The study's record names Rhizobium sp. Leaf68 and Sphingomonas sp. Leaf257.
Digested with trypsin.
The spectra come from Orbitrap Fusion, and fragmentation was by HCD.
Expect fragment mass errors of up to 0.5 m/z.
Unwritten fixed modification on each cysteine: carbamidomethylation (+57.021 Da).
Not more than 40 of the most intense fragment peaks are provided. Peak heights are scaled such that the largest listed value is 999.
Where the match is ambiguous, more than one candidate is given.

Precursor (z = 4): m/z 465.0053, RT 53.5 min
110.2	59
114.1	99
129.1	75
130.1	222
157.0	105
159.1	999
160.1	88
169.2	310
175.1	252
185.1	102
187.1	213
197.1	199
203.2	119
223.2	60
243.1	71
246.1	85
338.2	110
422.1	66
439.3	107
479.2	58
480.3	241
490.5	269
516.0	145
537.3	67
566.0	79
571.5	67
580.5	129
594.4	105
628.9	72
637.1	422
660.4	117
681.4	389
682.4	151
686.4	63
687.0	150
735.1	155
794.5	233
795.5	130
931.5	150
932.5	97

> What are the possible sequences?
SVTTPVIEVHLSNPHAR (prob. 99%)

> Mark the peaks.
110.2,imm. H
159.1,a2
169.2,b2-H2O
175.1,y1
187.1,b2
246.1,y2
480.3,y4
490.5,y13^3
516.0,y9^2
571.5,y10-H2O^2
580.5,y10^2
594.4,y5
637.1,y11^2
681.4,y6
682.4,y6 13C
686.4,y12^2
735.1,y13^2
794.5,y7
795.5,y7 13C
931.5,y8
932.5,y8 13C

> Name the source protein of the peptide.
3-dehydroquinate dehydratase (aroQ, A0ABU5LSM5, Sphingomonas sanguinis), residues 93 to 109.

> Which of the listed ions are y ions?
y1, y2, y4, y5, y6, y7, y8, y9, y10, y11, y12 and y13.

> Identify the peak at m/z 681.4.
The ion at m/z 681.4 is y6, corresponding to the last 6 residues (SNPHAR), charge 1+.

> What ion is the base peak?
Peak at m/z 159.1, assigned a2: the first 2 residues (SV), charge 1+, minus CO.